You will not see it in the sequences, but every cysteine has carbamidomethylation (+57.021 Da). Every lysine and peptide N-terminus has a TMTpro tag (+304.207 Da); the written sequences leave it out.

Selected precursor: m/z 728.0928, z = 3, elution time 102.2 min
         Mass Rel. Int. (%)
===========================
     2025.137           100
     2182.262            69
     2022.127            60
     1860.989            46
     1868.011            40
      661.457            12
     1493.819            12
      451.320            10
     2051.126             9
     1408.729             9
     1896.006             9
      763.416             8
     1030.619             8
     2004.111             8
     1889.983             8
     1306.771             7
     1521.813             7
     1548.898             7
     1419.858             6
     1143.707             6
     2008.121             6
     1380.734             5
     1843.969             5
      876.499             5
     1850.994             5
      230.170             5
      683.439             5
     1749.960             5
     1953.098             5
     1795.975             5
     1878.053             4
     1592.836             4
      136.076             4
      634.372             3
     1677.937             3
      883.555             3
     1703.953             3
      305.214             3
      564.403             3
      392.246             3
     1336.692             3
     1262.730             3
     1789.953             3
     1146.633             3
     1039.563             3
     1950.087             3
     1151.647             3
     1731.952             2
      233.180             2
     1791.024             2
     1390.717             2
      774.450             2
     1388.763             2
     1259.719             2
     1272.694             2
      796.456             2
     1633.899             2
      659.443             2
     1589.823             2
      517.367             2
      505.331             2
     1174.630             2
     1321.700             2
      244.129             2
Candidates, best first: unidentified
Neutral mass: 2181.257 Da

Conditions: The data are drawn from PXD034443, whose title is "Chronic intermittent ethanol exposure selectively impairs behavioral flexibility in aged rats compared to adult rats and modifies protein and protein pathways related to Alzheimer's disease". Sampled organism(s): Rattus norvegicus. Proteolysis was carried out with trypsin. Mass spectrometer used: Q Exactive HF.